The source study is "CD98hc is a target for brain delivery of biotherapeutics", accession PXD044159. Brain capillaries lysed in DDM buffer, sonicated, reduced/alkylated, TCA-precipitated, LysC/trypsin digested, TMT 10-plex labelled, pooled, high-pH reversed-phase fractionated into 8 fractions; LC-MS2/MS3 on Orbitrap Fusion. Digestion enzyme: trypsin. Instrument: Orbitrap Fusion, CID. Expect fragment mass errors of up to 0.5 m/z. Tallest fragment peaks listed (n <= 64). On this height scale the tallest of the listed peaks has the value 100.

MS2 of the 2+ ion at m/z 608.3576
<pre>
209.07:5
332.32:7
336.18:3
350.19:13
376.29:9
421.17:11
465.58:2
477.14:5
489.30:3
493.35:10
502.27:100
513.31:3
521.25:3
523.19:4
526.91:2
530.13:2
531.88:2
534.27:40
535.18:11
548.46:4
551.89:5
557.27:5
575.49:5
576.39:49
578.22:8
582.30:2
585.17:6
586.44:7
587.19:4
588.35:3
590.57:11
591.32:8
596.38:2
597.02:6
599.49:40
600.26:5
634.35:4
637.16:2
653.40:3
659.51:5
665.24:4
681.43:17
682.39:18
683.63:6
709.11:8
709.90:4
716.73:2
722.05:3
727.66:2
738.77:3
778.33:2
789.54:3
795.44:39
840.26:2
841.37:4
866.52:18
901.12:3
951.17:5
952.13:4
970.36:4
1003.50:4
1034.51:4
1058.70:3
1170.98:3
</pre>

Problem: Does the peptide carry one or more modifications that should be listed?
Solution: Yes, report a TMT 6/10/11-plex tag on K9.

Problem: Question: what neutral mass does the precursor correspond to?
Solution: The m/z less the proton mass (1.00728), all multiplied by 2, is 1214.701 Da.

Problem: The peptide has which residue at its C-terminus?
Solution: Residue: lysine (K).

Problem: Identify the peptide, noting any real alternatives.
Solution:
1. LVHANFGTK(tmt) (secure)

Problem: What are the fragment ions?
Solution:
  350.19 b3
  376.29 y1
  421.17 b4
  493.35 y7-H2O²⁺
  502.27 y7²⁺
  534.27 y3
  551.89 y8²⁺
  599.49 p-H2O²⁺
  665.24 b6-NH3
  681.43 y4
  682.39 b6
  778.33 y5-NH3
  795.44 y5
  866.52 y6
  1003.50 y7

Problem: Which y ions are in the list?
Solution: y1, y3, y4, y5, y6, y7 and y8.

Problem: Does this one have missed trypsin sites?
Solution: The peptide contains none.

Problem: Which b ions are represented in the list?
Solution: b3, b4 and b6.

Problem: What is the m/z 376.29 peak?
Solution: m/z 376.29: y1, the last residue (K), charge 1+.